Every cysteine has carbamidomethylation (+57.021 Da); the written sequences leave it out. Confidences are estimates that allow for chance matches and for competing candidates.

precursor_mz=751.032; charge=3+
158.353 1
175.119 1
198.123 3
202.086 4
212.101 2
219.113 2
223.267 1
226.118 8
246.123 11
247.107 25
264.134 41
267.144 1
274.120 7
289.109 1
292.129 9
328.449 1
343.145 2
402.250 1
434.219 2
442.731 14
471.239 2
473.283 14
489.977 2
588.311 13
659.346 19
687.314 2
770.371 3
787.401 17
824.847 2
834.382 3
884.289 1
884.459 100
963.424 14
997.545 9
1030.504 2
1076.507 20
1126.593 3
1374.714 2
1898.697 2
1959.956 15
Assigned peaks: 175.119 is y1 | 198.123 is int(PQ-CO) | 212.101 is int(PGG) | 226.118 is int(PQ) | 264.134 is a2 | 274.120 is b2-H2O | 292.129 is b2 | 343.145 is int(PGGM) | 402.250 is y3 | 434.219 is y8-NH3++ | 442.731 is y8++ | 471.239 is int(PGGMK) | 473.283 is y4 | 588.311 is y5 | 659.346 is y6 | 770.371 is y7-NH3 | 787.401 is y7 | 884.459 is y8 | 997.545 is y9 | 1126.593 is y10 | 1374.714 is y12 | 1959.956 is y18
Best match: QYPGGMKDTFELPQADANIR
Match probability: 99%
Molecular formula: C98H151N27O32S
Intensity explained: 75%
Protein: DNA-directed RNA polymerase subunit beta (rpoB, A0A060HG39)
Protein positions: 727-746
Protein's organism: Nitrososphaera viennensis
Observed mass: 2250.074 Da
Residues whose order the peaks leave open: Q1-Y2, P3-D8, T9-F10, N18-I19

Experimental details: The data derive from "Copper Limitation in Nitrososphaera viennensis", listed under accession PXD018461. The sample analysed here came from Nitrososphaera viennensis EN76. Sample details: strain: EN76; material: cells; treatment: copper limitation (TETA chelator); time: 13 days; extract: TRIzol protein extract. Protein cleavage by trypsin. Mass spectrometer used: Q Exactive Plus. Processing: isotope clusters collapsed and converted to charge 1; other peaks left as measured.